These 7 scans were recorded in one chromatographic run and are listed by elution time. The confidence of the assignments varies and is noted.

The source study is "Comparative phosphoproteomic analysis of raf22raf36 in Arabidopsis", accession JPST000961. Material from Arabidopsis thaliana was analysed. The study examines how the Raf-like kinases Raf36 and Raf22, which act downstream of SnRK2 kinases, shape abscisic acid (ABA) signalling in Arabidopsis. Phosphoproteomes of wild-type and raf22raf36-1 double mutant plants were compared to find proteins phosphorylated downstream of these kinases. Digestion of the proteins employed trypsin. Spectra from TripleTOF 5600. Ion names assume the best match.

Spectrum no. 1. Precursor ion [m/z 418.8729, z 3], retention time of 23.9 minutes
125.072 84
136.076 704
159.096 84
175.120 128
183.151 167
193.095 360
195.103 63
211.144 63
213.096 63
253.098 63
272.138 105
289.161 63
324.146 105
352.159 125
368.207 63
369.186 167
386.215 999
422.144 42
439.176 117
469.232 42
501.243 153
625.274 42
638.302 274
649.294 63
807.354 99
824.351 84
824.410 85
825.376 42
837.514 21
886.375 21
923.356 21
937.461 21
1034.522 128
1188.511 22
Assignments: 175.120 [y1] | 289.161 [y2] | 386.215 [y3] | 501.243 [y4] | 638.302 [y5] | 937.461 [y7] | 469.232 [y7 2+] | 1034.522 [y8] | 272.138 [y2-NH3] | 368.207 [y3-H2O] | 369.186 [y3-NH3] | 807.354 [y6-NH3] | 193.095 [a2] | 183.151 [internal-PI-CO] | 211.144 [internal-PI] | 253.098 [internal-HD] | 324.146 [internal-WH] | 439.176 [internal-WHD] | 136.076 [immonium Y]
Ranking:
1. GYPIWHDPNR (confidence 99%)
Mass error: +2.2 ppm
Measured neutral mass: 1253.597 Da
Residues the ladder does not order: G1-Y2, I4-W5

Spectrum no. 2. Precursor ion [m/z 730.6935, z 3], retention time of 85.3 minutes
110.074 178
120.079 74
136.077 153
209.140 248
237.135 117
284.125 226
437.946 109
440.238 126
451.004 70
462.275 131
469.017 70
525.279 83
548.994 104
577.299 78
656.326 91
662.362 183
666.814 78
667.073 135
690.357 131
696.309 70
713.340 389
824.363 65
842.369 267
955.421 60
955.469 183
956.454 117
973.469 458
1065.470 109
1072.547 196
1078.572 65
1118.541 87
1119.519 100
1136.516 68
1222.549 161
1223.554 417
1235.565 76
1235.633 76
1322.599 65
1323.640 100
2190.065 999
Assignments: 440.238 [y3] | 656.326 [y5] | 713.340 [y6] | 842.369 [y7] | 955.469 [y8] | 1118.541 [y9] | 666.814 [y11 2+] | 824.363 [y14 2+] | 690.357 [b6] | 973.469 [b9] | 1072.547 [b10] | 1235.633 [b11] | 696.309 [y6-NH3] | 525.279 [b5-H2O] | 956.454 [b9-NH3] | 662.362 [a6] | 2190.065 [prec] | 284.125 [internal-PAD] | 110.074 [immonium H] | 120.079 [immonium F] | 136.077 [immonium Y]
Ranking:
1. REGLSFPADVYLEGTDQHR (confidence 99%)
Mass error: +3.9 ppm
Measured neutral mass: 2189.059 Da
Residues the ladder does not order: R1-S5, P7-A8, T15-D16, Q17-R19

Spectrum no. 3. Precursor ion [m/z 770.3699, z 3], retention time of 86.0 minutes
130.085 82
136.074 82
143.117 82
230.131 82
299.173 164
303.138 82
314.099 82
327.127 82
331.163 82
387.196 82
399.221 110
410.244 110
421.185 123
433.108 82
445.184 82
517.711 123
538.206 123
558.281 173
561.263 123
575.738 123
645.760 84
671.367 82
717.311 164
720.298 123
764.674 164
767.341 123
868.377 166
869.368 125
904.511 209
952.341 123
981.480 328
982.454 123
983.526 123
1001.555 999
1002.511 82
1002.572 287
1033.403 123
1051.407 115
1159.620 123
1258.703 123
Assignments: 904.511 [y8] | 1001.555 [y9] | 1159.620 [y11] | 1258.703 [y12] | 952.341 [b8] | 1051.407 [b9] | 130.085 [y1-NH3] | 767.341 [b7-H3PO4] | 1033.403 [b9-H2O] | 1002.572 [y9 iso1]
Ranking:
1. DNQT[Phospho]PTQSVVSAPTSTLQNLK (confidence 80%)
2. DNQTPT[Phospho]QSVVSAPTSTLQNLK (confidence 10%)
These differ only in where the modification sits.
Measured neutral mass: 2308.088 Da

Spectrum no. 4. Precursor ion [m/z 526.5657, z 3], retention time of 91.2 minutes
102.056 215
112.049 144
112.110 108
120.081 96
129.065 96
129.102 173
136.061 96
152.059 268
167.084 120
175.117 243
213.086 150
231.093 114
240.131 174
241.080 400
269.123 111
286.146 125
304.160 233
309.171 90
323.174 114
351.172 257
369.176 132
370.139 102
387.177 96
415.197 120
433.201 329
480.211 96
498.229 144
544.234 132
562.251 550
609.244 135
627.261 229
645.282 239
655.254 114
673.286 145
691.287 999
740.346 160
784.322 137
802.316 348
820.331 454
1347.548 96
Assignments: 175.117 [y1] | 304.160 [y2] | 433.201 [y3] | 562.251 [y4] | 691.287 [y5] | 820.331 [y6] | 387.177 [b3] | 645.282 [b5] | 286.146 [y2-H2O] | 415.197 [y3-H2O] | 544.234 [y4-H2O] | 673.286 [y5-H2O] | 802.316 [y6-H2O] | 240.131 [b2-H2O] | 369.176 [b3-H2O] | 498.229 [b4-H2O] | 627.261 [b5-H2O] | 740.346 [b6-H2O] | 102.056 [a1]
Ranking:
1. EKEEELEEEEER (confidence 99%)
Mass error: +0.8 ppm
Measured neutral mass: 1576.675 Da
Residues the ladder does not order: E1-E3

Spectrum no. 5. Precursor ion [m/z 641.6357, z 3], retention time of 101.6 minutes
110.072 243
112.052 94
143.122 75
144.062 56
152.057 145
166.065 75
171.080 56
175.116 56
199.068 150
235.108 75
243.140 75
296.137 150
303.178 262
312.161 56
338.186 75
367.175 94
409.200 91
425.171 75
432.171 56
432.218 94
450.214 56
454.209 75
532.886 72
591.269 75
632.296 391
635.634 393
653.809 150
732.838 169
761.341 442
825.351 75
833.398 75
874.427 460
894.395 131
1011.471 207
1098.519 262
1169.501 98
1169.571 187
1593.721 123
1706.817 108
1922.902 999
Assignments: 175.116 [y1] | 303.178 [y2] | 432.218 [y3] | 632.296 [y5] | 761.341 [y6] | 874.427 [y7] | 1011.471 [y8] | 1098.519 [y9] | 1169.571 [y10] | 653.809 [y11 2+] | 732.838 [y13 2+] | 1593.721 [y14] | 1706.817 [y15] | 199.068 [b2-H2O] | 312.161 [b3-H2O] | 894.395 [b9-H2O] | 635.634 [prec-H2O 3+] | 1922.902 [prec] | 296.137 [internal-SAH] | 338.186 [internal-SHL] | 367.175 [internal-SAHA] | 425.171 [internal-ESAH] | 110.072 [immonium H]
Ranking:
1. ESLESAHASHLEAEEQR (confidence 99%)
Mass error: +4.5 ppm
Measured neutral mass: 1921.885 Da
Residues the ladder does not order: E1-S2, S5-A6, A13-E14

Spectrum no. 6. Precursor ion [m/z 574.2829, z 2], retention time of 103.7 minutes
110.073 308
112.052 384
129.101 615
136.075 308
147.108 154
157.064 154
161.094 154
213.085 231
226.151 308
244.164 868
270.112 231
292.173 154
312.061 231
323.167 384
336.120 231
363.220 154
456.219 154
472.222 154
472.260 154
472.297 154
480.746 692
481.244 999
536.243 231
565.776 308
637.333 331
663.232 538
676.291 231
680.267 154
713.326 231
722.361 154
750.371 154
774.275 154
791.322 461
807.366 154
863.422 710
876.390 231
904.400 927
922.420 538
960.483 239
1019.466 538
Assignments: 147.108 [y1] | 244.164 [y2] | 472.260 [y4] | 750.371 [y6] | 807.366 [y7] | 922.420 [y8] | 1019.466 [y9] | 226.151 [b2] | 676.291 [b6] | 791.322 [b7] | 904.400 [b8] | 129.101 [y1-H2O] | 323.167 [b3-H2O] | 774.275 [b7-NH3] | 565.776 [prec-NH3 2+] | 213.085 [internal-PD] | 270.112 [internal-PDG] | 336.120 [internal-DGY] | 663.232 [internal-PDGYDD] | 136.075 [immonium Y]
Ranking:
1. KPDGYDDIPK (confidence 99%)
Mass error: -3.9 ppm
Measured neutral mass: 1146.551 Da
Residues the ladder does not order: Y5-D6

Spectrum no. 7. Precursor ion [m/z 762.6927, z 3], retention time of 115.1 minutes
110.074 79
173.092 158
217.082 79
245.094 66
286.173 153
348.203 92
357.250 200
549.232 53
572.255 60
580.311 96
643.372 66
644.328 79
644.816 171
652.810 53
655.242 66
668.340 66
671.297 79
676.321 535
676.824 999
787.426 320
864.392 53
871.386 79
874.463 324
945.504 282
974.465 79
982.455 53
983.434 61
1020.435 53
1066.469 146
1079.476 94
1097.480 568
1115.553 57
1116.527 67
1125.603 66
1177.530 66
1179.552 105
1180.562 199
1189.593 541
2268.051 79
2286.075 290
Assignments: 357.250 [y3] | 643.372 [y6] | 787.426 [y8] | 874.463 [y9] | 945.504 [y10] | 1189.593 [y12] | 652.810 [y13 2+] | 217.082 [b2] | 580.311 [b5] | 982.455 [b9] | 1097.480 [b10] | 671.297 [b12 2+] | 1125.603 [y12-CH4SO] | 1079.476 [b10-H2O] | 1177.530 [b11-NH3] | 2286.075 [prec] | 245.094 [internal-PM[Oxidation]] | 110.074 [immonium H]
Ranking:
1. SEILHSSNNDPM[Oxidation]ASGSASQPLK (confidence 90%)
Mass error: -1.4 ppm
Measured neutral mass: 2285.056 Da
Residues the ladder does not order: S1-E2, I3-H5, S6-N9, P11-M12, G15-S16, A17-Q19, P20-K22